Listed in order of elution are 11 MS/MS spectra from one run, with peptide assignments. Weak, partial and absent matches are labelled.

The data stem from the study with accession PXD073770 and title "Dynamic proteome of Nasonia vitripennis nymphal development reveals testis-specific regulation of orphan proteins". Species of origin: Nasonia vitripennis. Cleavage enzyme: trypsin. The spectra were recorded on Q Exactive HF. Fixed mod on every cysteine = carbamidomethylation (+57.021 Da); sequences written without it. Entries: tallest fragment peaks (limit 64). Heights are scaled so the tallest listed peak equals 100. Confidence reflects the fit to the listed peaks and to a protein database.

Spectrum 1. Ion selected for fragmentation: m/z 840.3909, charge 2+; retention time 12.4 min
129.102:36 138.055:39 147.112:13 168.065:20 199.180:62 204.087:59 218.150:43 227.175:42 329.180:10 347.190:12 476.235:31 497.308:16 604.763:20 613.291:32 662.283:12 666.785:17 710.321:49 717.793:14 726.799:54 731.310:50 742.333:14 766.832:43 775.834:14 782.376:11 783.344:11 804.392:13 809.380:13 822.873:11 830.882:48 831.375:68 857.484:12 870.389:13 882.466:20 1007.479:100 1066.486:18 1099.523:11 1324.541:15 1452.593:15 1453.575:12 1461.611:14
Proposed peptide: LLEDSNHQEHEEAK as its M+1 isotope
ID confidence: 99%
Assignments: {"y1-H2O": 129.10, "y1": 147.11, "a2": 199.18, "y2": 218.15, "b2": 227.18, "y3-H2O": 329.18, "y3": 347.19, "y4": 476.24, "y10++": 604.76, "y5": 613.29, "y11++": 662.28, "b11++": 666.79, "y12-H2O++": 717.79, "y12++": 726.80, "b12++": 731.31, "y6": 742.33, "b13++": 766.83, "y13++": 783.34, "b7": 809.38, "precursor-H2O++": 830.88, "precursor-NH3++": 831.38, "y7": 870.39, "b9": 1066.49, "y12": 1452.59, "b12": 1461.61}

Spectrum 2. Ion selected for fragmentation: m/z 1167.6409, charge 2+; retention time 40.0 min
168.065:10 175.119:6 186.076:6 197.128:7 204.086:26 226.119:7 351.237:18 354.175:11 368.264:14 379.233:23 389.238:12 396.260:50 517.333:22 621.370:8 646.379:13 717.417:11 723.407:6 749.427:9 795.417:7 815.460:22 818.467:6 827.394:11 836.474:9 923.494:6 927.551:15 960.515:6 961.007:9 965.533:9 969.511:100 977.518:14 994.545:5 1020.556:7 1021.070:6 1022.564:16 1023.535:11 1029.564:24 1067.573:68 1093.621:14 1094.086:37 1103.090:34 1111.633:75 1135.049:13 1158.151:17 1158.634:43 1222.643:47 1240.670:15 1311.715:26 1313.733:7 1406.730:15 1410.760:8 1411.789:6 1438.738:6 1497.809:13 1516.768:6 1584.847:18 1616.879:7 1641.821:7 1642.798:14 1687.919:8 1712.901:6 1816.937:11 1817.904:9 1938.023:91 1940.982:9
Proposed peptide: KAPVPQQSSVAEPSPLAEKLEK as its M+1 isotope
ID confidence: 99%
Assignments: {"int. PV": 197.13, "int. PQ": 226.12, "int. PQQ": 354.18, "a4": 368.26, "b4-NH3": 379.23, "y3": 389.24, "b4": 396.26, "y4": 517.33, "b6": 621.37, "y5": 646.38, "y6": 717.42, "b7": 749.43, "b8": 836.47, "b9": 923.49, "y8": 927.55, "y18-H2O++": 960.52, "y18-NH3++": 961.01, "y18++": 969.51, "b20-H2O++": 1020.56, "b10": 1022.56, "b20++": 1029.56, "y20++": 1067.57, "b21++": 1094.09, "y21++": 1103.09, "y10": 1111.63, "precursor-NH3++": 1158.63, "b12": 1222.64, "y11": 1240.67, "y12": 1311.72, "b14": 1406.73, "y14": 1497.81, "y15": 1584.85, "b16": 1616.88, "b17": 1687.92, "y16": 1712.90, "b18": 1816.94, "y18": 1938.02}

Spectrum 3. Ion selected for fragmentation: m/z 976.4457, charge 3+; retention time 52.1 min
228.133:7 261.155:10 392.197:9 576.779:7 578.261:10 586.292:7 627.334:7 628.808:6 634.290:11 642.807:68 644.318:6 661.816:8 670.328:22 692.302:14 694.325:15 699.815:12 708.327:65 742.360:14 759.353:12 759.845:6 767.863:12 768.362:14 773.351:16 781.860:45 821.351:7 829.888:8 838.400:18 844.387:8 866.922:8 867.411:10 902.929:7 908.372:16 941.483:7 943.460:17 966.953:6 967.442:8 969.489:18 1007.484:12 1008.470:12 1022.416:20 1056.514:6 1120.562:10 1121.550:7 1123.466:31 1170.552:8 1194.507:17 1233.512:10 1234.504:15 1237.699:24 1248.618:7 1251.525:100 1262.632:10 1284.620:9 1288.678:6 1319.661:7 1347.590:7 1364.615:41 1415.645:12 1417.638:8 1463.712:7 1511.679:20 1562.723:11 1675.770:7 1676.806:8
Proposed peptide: YRGHLDNISNNMFIGATNSENGEMNK as its M+1 isotope
ID confidence: 99%
Assignments: {"int. NI": 228.13, "y2": 261.16, "y3": 392.20, "b10-H2O++": 576.78, "y5": 578.26, "b5": 627.33, "b11-NH3++": 634.29, "b11++": 642.81, "y6": 692.30, "b12-NH3++": 699.82, "b12++": 708.33, "b6": 742.36, "b13-NH3++": 773.35, "b13++": 781.86, "y7": 821.35, "b14-NH3++": 829.89, "b14++": 838.40, "b15++": 866.92, "y8": 908.37, "b8": 969.49, "y9": 1022.42, "b9": 1056.51, "y10": 1123.47, "b10": 1170.55, "y11": 1194.51, "y12-H2O": 1233.51, "y12-NH3": 1234.50, "y12": 1251.53, "b11": 1284.62, "y13-NH3": 1347.59, "y13": 1364.62, "b12": 1415.65, "y14": 1511.68, "b13": 1562.72, "b14": 1675.77}

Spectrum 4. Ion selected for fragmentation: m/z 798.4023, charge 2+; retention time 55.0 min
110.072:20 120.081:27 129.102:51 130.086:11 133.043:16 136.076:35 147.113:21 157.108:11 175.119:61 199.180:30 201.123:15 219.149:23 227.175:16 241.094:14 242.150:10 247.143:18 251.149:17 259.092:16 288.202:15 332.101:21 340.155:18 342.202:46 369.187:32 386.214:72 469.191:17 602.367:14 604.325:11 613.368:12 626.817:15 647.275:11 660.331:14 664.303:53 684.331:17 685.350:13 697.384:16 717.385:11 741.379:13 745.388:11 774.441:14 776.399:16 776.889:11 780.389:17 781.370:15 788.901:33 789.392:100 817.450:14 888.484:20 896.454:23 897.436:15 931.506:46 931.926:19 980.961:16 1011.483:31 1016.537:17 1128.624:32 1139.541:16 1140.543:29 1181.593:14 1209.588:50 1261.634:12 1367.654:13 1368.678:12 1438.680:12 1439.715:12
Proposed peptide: RTQYDVFGLEPNR as its M+1 isotope
ID confidence: 99%
Assignments: {"immonium F": 120.08, "immonium Y": 136.08, "y1-H2O": 157.11, "y1": 175.12, "b3-NH3": 369.19, "b3": 386.21, "b5-NH3": 647.28, "b5": 664.30, "precursor-H2O++": 788.90, "precursor-NH3++": 789.39, "y8": 931.51, "a10": 1181.59, "b10": 1209.59}

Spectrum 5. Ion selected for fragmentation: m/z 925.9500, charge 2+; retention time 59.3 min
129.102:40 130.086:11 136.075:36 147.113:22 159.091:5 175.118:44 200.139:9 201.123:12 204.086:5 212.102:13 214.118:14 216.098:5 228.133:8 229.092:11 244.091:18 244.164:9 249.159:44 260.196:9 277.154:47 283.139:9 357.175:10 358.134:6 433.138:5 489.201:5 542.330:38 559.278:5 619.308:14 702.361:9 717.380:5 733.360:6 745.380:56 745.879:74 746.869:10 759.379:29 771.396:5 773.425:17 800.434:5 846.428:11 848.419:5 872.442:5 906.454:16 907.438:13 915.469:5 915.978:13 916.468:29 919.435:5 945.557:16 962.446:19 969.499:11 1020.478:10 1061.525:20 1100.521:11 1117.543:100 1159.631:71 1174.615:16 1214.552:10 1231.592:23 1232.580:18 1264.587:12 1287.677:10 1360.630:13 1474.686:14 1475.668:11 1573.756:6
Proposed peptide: LYVNENPNFGCPNALK as its M+1 isotope
ID confidence: 99%
Assignments: {"y1-H2O": 129.10, "y1-NH3": 130.09, "immonium Y": 136.08, "y1": 147.11, "int. NP": 212.10, "int. VN": 214.12, "int. NE-CO": 216.10, "int. NE": 244.09, "a2": 249.16, "y2": 260.20, "b2": 277.15, "int. PNA": 283.14, "int. NEN": 358.13, "y5": 542.33, "y10++": 559.28, "b5": 619.31, "y6": 702.36, "b6": 733.36, "y7": 759.38, "y8": 906.45, "y9": 1020.48, "y10-NH3": 1100.52, "y10": 1117.54, "y11-NH3": 1214.55, "y11": 1231.59, "y12": 1360.63, "y13": 1474.69, "y14": 1573.76}

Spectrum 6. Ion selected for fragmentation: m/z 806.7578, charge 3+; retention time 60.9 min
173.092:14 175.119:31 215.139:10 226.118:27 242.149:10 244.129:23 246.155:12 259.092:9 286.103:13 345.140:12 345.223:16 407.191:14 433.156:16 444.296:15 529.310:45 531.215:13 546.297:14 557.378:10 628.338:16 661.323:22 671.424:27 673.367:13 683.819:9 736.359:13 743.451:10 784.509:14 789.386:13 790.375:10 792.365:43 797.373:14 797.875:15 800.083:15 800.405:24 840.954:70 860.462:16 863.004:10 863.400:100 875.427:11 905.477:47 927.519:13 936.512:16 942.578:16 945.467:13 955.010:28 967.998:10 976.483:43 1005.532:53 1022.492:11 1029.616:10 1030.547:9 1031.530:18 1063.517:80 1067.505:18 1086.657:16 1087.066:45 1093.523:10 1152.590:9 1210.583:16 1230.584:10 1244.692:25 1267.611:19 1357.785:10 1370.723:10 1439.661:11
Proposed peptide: SSEELEEQKIGTGSGTLNLVVAR as its M+1 isotope
ID confidence: 99%
Assignments: {"y1": 175.12, "y2": 246.16, "b3-H2O": 286.10, "y3": 345.22, "b4": 433.16, "y4": 444.30, "y5": 557.38, "y6": 671.42, "y15++": 743.45, "y7": 784.51, "precursor-H2O+++": 800.41, "y18-H2O++": 927.52, "y18++": 936.51, "y9": 942.58, "y10": 1029.62, "b11": 1230.58, "y13": 1244.69, "y14": 1357.79}

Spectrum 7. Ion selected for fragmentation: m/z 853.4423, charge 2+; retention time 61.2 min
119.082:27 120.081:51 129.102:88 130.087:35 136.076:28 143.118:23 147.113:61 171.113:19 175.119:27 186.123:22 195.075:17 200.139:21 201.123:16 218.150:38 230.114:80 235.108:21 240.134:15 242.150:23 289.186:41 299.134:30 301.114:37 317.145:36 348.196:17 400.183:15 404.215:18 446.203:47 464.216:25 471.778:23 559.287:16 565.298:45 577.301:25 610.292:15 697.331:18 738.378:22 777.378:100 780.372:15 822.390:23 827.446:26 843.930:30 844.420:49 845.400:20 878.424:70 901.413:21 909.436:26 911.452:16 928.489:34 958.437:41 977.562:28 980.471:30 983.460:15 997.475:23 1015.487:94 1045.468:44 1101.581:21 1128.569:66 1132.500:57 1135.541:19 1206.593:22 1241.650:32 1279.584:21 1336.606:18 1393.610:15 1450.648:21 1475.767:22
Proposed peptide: TQSFILHTPDFEAAK as its M+1 isotope
ID confidence: 99%
Assignments: {"immonium F": 120.08, "y1-H2O": 129.10, "y1-NH3": 130.09, "y1": 147.11, "y2-H2O": 200.14, "y2-NH3": 201.12, "y2": 218.15, "b2": 230.11, "int. SF": 235.11, "y3": 289.19, "b3-H2O": 299.13, "b3": 317.15, "b4-H2O": 446.20, "b4": 464.22, "b5-H2O": 559.29, "y5": 565.30, "b5": 577.30, "y13++": 738.38, "y7": 777.38, "b7": 827.45, "precursor-H2O++": 843.93, "precursor-NH3++": 844.42, "y8": 878.42, "b8-NH3": 911.45, "b8": 928.49, "y9-H2O": 997.48, "y9": 1015.49, "y10": 1128.57, "y11": 1241.65, "y13": 1475.77}

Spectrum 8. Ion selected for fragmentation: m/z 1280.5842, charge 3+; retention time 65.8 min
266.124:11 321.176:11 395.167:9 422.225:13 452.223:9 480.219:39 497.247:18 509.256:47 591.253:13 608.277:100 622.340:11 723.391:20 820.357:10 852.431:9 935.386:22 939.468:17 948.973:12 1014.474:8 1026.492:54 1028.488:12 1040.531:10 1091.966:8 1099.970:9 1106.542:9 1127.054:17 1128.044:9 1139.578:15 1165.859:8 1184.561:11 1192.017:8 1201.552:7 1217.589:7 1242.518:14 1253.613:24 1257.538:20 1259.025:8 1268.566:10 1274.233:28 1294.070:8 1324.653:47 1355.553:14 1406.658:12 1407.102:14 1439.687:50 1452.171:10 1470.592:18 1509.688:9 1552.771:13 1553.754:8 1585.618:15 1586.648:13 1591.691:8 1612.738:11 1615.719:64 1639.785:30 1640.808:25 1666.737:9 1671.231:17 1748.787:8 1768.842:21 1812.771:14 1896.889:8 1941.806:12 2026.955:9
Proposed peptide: NVEHQPDDCFIDDNIEKESIDANISSETISTSSK as its M+2 isotope
ID confidence: 99%
Assignments: {"int. HQ": 266.12, "y3": 321.18, "int. EHQ": 395.17, "y4": 422.23, "a4": 452.22, "b4": 480.22, "y5": 509.26, "b5-NH3": 591.25, "b5": 608.28, "y6": 622.34, "y7": 723.39, "b7": 820.36, "y8": 852.43, "b8": 935.39, "y9": 939.47, "y18++": 948.97, "y10": 1026.49, "b18++": 1099.97, "y21++": 1127.05, "y11": 1139.58, "y31+++": 1165.86, "y22++": 1184.56, "y12": 1253.61, "b21++": 1257.54, "precursor-NH3+++": 1274.23, "y13": 1324.65, "b11": 1355.55, "y14": 1439.69, "y26++": 1452.17, "b12": 1470.59, "y27++": 1509.69, "y15": 1552.77, "b13": 1585.62, "y29++": 1615.72, "y16": 1639.79, "y30-NH3++": 1671.23, "y17": 1768.84, "b16": 1941.81}

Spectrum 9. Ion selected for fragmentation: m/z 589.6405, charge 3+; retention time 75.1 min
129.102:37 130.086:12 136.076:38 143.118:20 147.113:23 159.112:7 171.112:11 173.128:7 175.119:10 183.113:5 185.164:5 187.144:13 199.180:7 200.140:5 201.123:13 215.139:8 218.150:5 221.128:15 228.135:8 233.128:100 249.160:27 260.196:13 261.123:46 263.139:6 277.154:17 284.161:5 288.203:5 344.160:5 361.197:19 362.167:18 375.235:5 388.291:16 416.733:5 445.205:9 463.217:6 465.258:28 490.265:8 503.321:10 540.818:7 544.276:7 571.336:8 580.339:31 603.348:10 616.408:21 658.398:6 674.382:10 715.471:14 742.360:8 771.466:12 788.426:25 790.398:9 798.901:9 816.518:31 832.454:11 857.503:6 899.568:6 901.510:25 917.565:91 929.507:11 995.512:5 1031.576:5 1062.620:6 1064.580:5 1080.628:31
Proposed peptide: AVLSQCISDLQALQKA + a sodium ion in place of a proton (+21.982 Da) (site open)
ID confidence: 40%
Next best: SVEVDVDLGYADDKLK as its M+1 isotope 15%
More than one peptide fits the precursor and some of the fragments.
Assignments (top candidate): {"a2": 143.12, "b2": 171.11, "y2-H2O": 200.14, "y2-NH3": 201.12, "y2": 218.15, "y6": 658.40, "y13++": 742.36, "y7": 771.47, "y14-NH3++": 790.40, "y14++": 798.90, "y9": 995.51}

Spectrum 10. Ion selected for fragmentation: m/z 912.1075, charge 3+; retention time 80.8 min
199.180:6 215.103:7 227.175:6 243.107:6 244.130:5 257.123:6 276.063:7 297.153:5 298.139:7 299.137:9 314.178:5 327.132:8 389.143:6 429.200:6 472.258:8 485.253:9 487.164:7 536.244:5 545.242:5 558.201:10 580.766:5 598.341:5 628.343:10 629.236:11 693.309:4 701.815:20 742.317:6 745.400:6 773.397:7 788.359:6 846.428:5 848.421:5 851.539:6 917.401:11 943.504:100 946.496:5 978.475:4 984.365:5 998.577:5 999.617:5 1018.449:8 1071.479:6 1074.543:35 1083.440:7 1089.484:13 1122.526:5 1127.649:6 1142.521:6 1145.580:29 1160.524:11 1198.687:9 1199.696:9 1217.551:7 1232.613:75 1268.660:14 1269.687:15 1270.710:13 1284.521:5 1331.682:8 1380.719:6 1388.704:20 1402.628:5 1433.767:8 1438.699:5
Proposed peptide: VDVDKCAETAAGQGVSAMPTFIFYR as its M+1 isotope
ID confidence: 99%
Assignments: {"b2": 215.10, "int. GQG": 243.11, "int. DK": 244.13, "int. AGQ": 257.12, "b4": 429.20, "y7++": 472.26, "y3": 485.25, "b10-H2O++": 536.24, "b10++": 545.24, "b11++": 580.77, "b14-NH3++": 693.31, "b14++": 701.82, "y5": 745.40, "b7": 788.36, "b8": 917.40, "y7": 943.50, "b9": 1018.45, "b10-H2O": 1071.48, "y8": 1074.54, "b10": 1089.48, "b11-H2O": 1142.52, "y9": 1145.58, "b11": 1160.52, "b12": 1217.55, "y10": 1232.61, "y11": 1331.68, "y12": 1388.70, "b14": 1402.63}

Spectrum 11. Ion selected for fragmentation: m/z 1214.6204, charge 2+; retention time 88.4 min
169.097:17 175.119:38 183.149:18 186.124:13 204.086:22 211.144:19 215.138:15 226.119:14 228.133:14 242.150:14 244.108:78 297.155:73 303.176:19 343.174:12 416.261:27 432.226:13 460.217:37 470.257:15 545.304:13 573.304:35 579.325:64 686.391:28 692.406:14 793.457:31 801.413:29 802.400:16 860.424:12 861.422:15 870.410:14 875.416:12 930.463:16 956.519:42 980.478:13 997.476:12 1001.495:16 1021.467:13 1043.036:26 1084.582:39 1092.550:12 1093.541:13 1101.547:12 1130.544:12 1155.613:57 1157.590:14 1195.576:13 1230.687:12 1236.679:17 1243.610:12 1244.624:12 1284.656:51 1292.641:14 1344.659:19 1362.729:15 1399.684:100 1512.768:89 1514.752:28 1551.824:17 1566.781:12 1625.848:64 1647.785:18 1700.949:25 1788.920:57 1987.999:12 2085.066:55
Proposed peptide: GWVPAQYLLDEAQYTIYLQR as its M+1 isotope
ID confidence: 99%
Assignments: {"int. PA": 169.10, "y1": 175.12, "int. TI": 215.14, "int. LQ": 242.15, "b2": 244.11, "int. PAQ": 297.16, "y2": 303.18, "b3": 343.17, "y3": 416.26, "int. PAQY": 460.22, "int. PAQYL": 573.30, "y4": 579.33, "int. PAQYLL": 686.39, "y5": 692.41, "y6": 793.46, "y7": 956.52, "y17++": 1043.04, "y8": 1084.58, "y9": 1155.61, "y10": 1284.66, "y11": 1399.68, "y12": 1512.77, "y13": 1625.85, "y14": 1788.92, "y16": 1988.00, "y17": 2085.07}